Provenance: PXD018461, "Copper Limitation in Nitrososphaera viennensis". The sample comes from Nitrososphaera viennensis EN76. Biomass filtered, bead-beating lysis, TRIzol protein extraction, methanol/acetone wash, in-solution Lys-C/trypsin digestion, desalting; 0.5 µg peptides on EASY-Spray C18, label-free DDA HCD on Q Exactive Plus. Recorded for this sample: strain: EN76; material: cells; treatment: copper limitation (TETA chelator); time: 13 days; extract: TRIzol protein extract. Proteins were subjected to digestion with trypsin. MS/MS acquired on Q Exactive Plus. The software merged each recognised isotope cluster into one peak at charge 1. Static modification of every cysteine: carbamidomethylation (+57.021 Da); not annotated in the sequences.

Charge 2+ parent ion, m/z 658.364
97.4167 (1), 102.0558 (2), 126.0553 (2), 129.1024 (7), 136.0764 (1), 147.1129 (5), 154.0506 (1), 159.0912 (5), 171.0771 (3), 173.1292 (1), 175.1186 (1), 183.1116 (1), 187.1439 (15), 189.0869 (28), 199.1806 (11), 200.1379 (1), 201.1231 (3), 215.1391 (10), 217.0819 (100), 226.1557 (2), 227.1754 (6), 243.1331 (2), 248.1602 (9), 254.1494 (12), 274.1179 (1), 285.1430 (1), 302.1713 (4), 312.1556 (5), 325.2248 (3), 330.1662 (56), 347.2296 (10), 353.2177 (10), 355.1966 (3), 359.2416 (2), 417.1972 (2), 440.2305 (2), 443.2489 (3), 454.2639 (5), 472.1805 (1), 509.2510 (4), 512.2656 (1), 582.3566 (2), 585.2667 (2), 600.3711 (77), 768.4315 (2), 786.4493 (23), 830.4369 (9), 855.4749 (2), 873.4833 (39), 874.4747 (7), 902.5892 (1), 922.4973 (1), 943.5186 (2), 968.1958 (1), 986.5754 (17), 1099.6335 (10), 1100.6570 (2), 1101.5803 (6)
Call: SELLSWPGVVTK 99%
Modifications: none; Elemental formula: C61H98N14O18; Calculated mass: 1314.7184 Da; Share of listed intensity explained: 84%; Stretches of unproven order: S1-E2, P7-V9
Explained peaks:
147.1129 y1
248.1602 y2
347.2296 y3
600.3711 y6
786.4493 y7
873.4833 y8
986.5754 y9
217.0819 b2
330.1662 b3
443.2489 b4
129.1024 y1-H2O
582.3566 y6-H2O
855.4749 y8-H2O
312.1556 b3-H2O
189.0869 a2
302.1713 a3
173.1292 int(LS-CO)
183.1116 int(LS-H2O)
199.1806 int(LL-CO)
201.1231 int(LS)
215.1391 int(EL-CO)
227.1754 int(LL)
243.1331 int(EL)
254.1494 int(PGV)
274.1179 int(SW)
353.2177 int(PGVV)
440.2305 int(WPGV)
454.2639 int(PGVVT)
102.0558 E immonium
159.0912 W immonium